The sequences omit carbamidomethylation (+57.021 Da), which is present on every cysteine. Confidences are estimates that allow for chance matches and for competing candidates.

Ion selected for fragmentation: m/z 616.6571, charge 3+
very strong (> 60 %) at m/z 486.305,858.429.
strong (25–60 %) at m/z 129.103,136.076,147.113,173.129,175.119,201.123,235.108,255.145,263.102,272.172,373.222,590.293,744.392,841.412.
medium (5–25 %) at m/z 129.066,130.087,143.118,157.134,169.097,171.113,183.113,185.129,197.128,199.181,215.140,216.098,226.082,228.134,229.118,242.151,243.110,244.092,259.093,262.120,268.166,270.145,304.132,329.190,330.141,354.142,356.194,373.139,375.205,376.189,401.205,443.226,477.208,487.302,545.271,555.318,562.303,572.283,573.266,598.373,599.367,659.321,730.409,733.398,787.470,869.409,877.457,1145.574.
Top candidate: ISQNFLSSINEEITPR (99%)
Calculated monoisotopic mass: 1846.9425 Da
Precursor error: +3.8 ppm
Bonds covered: 11 of 15
Source protein: Breakpoint cluster region protein (BCR, P11274)
Species: Homo sapiens
Ions assigned: 858.43 [y7] | 486.31 [y4] | 272.17 [y2] | 373.22 [y3] | 744.39 [y6] | 173.13 [a2] | 590.29 [b5] | 175.12 [y1] | 201.12 [b2] | 841.41 [y7-NH3] | 255.15 [y2-NH3] | 244.09 [NE internal] | 216.10 [SQ internal] | 243.11 [QN internal] | 375.21 [NFL internal] | 226.08 [NE-H2O internal] | 573.27 [b5-NH3] | 477.21 [SQNF internal] | 228.13 [IN internal] | 183.11 [b2-H2O] | 215.14 [IT internal] | 356.19 [y3-NH3] | 262.12 [NF internal] | 1145.57 [y10] | 197.13 [IT-H2O internal] | 572.28 [b5-H2O] | 330.14 [SQN internal] | 259.09 [EE internal] | 443.23 [b4] | 562.30 [a5] | 373.14 [NEE internal] | 877.46 [b8]

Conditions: organism=Homo sapiens. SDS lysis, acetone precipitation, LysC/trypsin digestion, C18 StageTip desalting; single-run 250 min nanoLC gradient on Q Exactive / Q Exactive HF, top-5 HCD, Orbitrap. Experimental condition: material: cell line; strain: CAOV3. The peptides come from proteins digested with trypsin. Peptides were fragmented with HCD.